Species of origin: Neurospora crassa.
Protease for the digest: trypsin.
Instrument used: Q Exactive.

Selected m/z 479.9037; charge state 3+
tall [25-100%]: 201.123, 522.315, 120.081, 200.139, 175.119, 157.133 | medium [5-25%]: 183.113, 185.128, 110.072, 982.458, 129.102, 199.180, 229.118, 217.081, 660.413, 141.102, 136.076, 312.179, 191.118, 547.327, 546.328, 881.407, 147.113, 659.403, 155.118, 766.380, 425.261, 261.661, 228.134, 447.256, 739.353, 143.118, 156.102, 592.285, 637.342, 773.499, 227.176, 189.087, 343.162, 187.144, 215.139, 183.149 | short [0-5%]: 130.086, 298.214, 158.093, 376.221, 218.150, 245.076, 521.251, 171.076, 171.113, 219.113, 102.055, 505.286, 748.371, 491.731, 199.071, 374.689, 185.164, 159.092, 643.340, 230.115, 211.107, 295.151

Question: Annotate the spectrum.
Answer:
175.119	y1 +R
312.179	y2 +H
425.261	y3 +L
522.315	y4 +P
261.661	y4(2+)
637.342	y5 +D
766.380	y6 +E
881.407	y7 +D
982.458	y8 +T
491.731	y8(2+)
229.118	b2 +DL
343.162	b3 +N
158.093	y1-17
295.151	y2-17
505.286	y4-17
748.371	y6-18
374.689	y6-18(2+)
211.107	b2-18
201.123	a2
187.144	int IT-28
189.087	int TD-28
199.071	int TD-18
200.139	int LN-28
215.139	int IT
217.081	int TD
228.134	int LN
245.076	int DE
102.055	immonium E
110.072	immonium H

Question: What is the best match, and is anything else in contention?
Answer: DLNITDEDPLHR - 0.99

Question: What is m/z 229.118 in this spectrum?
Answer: At m/z 229.118: b2, corresponding to the first 2 residues (DL), charge 1+.